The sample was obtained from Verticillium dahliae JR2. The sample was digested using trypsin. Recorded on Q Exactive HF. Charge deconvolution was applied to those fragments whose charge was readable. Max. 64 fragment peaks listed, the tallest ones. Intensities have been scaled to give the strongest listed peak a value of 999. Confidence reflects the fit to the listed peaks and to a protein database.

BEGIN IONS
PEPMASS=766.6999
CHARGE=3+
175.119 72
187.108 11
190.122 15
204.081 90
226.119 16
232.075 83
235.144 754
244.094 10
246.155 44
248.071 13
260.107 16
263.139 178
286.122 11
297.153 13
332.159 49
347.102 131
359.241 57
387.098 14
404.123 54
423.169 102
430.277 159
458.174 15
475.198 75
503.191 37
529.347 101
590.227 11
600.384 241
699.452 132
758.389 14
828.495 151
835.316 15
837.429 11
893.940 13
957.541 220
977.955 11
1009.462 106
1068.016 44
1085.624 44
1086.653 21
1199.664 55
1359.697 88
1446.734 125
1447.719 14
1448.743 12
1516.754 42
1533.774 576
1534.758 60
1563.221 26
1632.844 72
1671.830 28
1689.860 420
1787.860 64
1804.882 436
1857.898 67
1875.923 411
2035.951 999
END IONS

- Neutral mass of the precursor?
  A neutral mass of 2297.078 Da follows from (m/z − 1.00728) × 3.

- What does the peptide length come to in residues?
  21 residues long.

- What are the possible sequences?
  YVC(cam)ADGVSSC(cam)NKEEVAVALAR, probability 0.99

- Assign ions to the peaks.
  m/z 175.119: y1
m/z 187.108: int VS
m/z 204.081: int C(cam)A-CO
m/z 232.075: int C(cam)A
m/z 235.144: a2
m/z 244.094: int ADG
m/z 246.155: y2
m/z 248.071: int SC(cam)
m/z 260.107: int VC(cam)
m/z 263.139: b2
m/z 347.102: int C(cam)AD
m/z 359.241: y3
m/z 404.123: int C(cam)ADG
m/z 423.169: b3
m/z 430.277: y4
m/z 529.347: y5
m/z 600.384: y6
m/z 699.452: y7
m/z 758.389: y14-H2O^2
m/z 828.495: y8
m/z 893.940: y17-H2O^2
m/z 957.541: y9
m/z 1068.016: y20^2
m/z 1085.624: y10
m/z 1199.664: y11
m/z 1359.697: y12
m/z 1446.734: y13
m/z 1516.754: y14-NH3
m/z 1533.774: y14
m/z 1632.844: y15
m/z 1671.830: y16-H2O
m/z 1689.860: y16
m/z 1787.860: y17-NH3
m/z 1804.882: y17
m/z 1857.898: y18-H2O
m/z 1875.923: y18
m/z 2035.951: y19